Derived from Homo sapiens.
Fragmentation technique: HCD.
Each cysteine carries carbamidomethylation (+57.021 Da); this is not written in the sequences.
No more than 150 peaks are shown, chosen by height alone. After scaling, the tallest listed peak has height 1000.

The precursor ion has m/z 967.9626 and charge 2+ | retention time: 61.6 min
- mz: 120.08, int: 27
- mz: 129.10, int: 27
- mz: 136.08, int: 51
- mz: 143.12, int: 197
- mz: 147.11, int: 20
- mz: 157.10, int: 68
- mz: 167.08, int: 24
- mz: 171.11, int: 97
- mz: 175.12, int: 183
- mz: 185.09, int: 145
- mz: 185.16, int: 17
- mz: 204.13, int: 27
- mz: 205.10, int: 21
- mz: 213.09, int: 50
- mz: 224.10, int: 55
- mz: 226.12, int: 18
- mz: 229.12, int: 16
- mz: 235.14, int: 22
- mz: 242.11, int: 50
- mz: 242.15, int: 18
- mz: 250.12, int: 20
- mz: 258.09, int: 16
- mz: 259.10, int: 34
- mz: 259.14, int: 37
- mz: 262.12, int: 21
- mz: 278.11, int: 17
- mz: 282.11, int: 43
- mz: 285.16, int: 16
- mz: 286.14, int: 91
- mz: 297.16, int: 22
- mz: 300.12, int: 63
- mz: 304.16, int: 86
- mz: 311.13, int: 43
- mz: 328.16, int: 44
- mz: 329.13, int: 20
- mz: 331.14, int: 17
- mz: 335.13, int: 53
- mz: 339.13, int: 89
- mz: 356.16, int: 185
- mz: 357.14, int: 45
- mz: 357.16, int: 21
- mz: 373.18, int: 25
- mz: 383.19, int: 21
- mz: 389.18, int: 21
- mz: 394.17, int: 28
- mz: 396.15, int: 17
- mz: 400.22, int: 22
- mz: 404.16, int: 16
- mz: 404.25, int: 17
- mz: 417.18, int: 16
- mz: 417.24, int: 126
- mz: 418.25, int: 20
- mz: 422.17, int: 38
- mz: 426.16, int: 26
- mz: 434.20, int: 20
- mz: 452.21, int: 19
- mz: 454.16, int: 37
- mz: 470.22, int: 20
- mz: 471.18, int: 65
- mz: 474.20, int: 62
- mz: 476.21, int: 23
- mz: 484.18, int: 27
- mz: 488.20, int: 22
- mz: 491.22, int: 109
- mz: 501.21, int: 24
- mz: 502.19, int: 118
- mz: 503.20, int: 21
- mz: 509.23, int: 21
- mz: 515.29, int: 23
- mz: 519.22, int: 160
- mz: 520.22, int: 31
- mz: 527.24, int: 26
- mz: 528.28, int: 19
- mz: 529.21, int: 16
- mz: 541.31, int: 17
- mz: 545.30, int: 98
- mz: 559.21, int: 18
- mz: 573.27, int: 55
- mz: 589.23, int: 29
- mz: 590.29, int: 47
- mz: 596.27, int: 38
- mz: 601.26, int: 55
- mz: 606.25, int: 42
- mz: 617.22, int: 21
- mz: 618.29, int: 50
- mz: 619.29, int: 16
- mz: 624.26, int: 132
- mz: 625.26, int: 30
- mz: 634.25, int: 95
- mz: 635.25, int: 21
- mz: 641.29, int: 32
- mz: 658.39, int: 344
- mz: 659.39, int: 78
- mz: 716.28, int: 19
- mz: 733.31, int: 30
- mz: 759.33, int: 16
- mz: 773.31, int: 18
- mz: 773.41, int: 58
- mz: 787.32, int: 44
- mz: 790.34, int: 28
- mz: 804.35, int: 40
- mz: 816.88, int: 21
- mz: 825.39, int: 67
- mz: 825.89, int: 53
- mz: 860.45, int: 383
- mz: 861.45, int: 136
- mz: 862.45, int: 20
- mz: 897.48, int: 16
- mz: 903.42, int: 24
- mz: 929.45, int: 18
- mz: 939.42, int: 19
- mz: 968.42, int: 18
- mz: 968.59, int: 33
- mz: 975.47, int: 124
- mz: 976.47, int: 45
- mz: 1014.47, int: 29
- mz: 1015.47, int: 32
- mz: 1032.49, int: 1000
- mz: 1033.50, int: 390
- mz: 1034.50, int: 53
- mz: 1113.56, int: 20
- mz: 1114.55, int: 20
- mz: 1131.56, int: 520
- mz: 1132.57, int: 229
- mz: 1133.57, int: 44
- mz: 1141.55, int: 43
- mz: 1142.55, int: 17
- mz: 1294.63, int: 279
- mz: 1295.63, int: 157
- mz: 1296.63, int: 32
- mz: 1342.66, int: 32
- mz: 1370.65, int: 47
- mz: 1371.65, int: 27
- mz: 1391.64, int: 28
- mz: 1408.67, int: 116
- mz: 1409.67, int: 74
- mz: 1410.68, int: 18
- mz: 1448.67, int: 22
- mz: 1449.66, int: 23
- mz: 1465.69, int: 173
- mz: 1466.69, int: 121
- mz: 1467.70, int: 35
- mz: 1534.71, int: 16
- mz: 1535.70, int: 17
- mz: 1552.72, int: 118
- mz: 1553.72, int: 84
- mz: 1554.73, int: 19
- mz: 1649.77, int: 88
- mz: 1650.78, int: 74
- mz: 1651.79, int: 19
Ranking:
1. GIDPSGNYVGDSDLQLER: 99%
Modified residues: none
Formula: C81H127N23O32
Calculated mass: 1933.9017 Da
Precursor error: +4.6 ppm
Bonds covered: 16 of 17
From protein: Tubulin beta-3 chain (TUBB3, Q13509)
Position in protein: 29-46
Taxon: Homo sapiens
Neutral mass: 1933.911 Da
Stretches of unproven order: G1-I2
Interpreted peaks: 129.10 int VG-CO, 136.08 imm. Y, 143.12 a2, 157.10 int VG, 167.08 int PS-H2O, 171.11 b2, 175.12 y1, 185.09 int PS, 213.09 int DP, 224.10 int PSG-H2O, 229.12 int ID, 242.11 int PSG, 242.15 int LQ, 250.12 int NY-CO, 259.10 int SGN, 278.11 int NY, 282.11 int DPS-H2O, 286.14 b3, 300.12 int DPS, 304.16 y2, 335.13 int GNY, 356.16 int PSGN, 357.14 int DPSG, 357.16 int PSGN iso1, 383.19 b4, 400.22 y3-NH3, 417.24 y3, 418.25 y3 iso1, 422.17 int SGNY, 434.20 int GNYV, 452.21 b5-H2O, 470.22 b5, 509.23 b6-H2O, 519.22 int PSGNY, 520.22 int PSGNY iso1, 527.24 b6, 528.28 y4-NH3, 545.30 y4, 618.29 int PSGNYV, 619.29 int PSGNYV iso1, 624.26 b7-NH3, 625.26 b7-NH3 iso1, 641.29 b7, 658.39 y5, 659.39 y5 iso1, 773.41 y6, 787.32 b8-NH3, 804.35 b8, 816.88 y15-NH3(2+), 825.39 y15(2+), 825.89 y15(2+) iso1, 860.45 y7, 861.45 y7 iso1, 862.45 y7 iso2, 903.42 b9, 975.47 y8, 976.47 y8 iso1, 1015.47 y9-NH3, 1032.49 y9, 1033.50 y9 iso1, 1034.50 y9 iso2, 1113.56 y10-H2O, 1131.56 y10, 1132.57 y10 iso1, 1133.57 y10 iso2, 1294.63 y11, 1295.63 y11 iso1, 1296.63 y11 iso2, 1391.64 y12-NH3, 1408.67 y12, 1409.67 y12 iso1, 1410.68 y12 iso2, 1448.67 y13-NH3, 1465.69 y13, 1466.69 y13 iso1, 1467.70 y13 iso2, 1534.71 y14-H2O, 1535.70 y14-NH3, 1552.72 y14, 1553.72 y14 iso1, 1554.73 y14 iso2, 1649.77 y15, 1650.78 y15 iso1, 1651.79 y15 iso2